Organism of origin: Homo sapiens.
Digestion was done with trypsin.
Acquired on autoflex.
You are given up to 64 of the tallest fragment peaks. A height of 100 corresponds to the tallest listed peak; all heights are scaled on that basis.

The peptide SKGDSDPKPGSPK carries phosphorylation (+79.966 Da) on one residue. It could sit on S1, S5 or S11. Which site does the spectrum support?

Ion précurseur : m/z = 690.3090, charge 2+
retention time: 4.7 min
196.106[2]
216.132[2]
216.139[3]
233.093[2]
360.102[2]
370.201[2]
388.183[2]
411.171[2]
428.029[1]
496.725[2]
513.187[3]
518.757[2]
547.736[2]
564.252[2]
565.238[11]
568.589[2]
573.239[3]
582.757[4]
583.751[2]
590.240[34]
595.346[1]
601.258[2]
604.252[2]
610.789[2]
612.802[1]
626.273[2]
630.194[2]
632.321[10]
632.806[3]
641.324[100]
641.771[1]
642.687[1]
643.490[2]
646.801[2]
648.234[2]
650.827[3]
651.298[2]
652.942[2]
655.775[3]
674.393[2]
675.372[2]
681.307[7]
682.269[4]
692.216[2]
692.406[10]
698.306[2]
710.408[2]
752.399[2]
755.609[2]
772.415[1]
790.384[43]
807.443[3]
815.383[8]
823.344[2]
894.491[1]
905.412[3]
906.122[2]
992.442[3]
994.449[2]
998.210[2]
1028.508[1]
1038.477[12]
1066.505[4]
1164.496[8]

The site that agrees with y5 at 565.238, b6 at 590.240 and y7 at 790.384 is S11 and not S5. Supporting ion data: y5 at 565.238, b6 at 590.240 and y7 at 790.384. Fit: S11, not S1. The modification lies on S11, hence SKGDSDPKPGS[+79.9663]PK.

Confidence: confident
Fragment ions:
- y5, 565.238
- y7, 790.384
- y8, 905.412
- y9, 992.442
- y9^2, 496.725
- y11, 1164.496
- y11^2, 582.757
- y12^2, 646.801
- b2, 216.132
- b4, 388.183
- b6, 590.240
- b8, 815.383
- y7-H3PO4, 692.406
- y8-H3PO4, 807.443
- y11-H3PO4, 1066.505
- b11-H3PO4, 1038.477
- parent-H3PO4^2, 641.324
- parent-H2O^2, 681.307